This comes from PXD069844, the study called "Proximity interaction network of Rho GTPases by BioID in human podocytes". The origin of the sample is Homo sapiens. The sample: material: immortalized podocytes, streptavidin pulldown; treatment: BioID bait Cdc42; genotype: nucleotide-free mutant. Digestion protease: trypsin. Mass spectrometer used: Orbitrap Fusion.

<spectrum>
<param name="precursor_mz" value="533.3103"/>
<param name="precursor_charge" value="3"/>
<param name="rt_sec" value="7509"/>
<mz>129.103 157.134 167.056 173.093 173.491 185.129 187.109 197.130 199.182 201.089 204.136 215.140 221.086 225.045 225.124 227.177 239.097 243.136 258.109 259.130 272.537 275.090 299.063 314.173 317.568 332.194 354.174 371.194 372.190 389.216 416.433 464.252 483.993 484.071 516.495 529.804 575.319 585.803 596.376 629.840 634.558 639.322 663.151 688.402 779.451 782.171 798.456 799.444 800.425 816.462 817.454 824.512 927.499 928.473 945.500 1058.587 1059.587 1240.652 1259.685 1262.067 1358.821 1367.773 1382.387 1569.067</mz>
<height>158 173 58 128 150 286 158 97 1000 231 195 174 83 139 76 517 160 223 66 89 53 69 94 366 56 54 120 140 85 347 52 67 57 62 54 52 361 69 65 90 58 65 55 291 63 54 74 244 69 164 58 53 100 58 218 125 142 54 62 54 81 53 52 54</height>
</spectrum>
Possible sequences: {"ILLAELEQLK[Carboxymethyl]GQGK": "likely, 75%", "none of these": "long shot, 25%"}
Measured neutral mass: 1596.909 Da
Annotated peaks:
- 129.103: y1-H2O
- 157.134: internal LA-CO
- 173.093: internal AE-CO
- 185.129: internal LA
- 187.109: y2-NH3
- 199.182: a2
- 201.089: internal AE
- 204.136: y2
- 215.140: internal EL-CO
- 225.124: internal EL-H2O
- 227.177: b2
- 243.136: internal EL
- 258.109: internal EQ
- 314.173: internal LAE
- 332.194: y3
- 371.194: internal LEQ
- 372.190: y4-NH3
- 389.216: y4
- 464.252: y8-H2O²⁺
- 529.804: y9²⁺
- 575.319: y5
- 585.803: y10-NH3²⁺
- 629.840: y11²⁺
- 688.402: y6
- 799.444: y7-NH3
- 816.462: y7
- 927.499: y8-H2O
- 928.473: y8-NH3
- 945.500: y8
- 1058.587: y9
- 1059.587: y9 M+1
- 1240.652: y11-H2O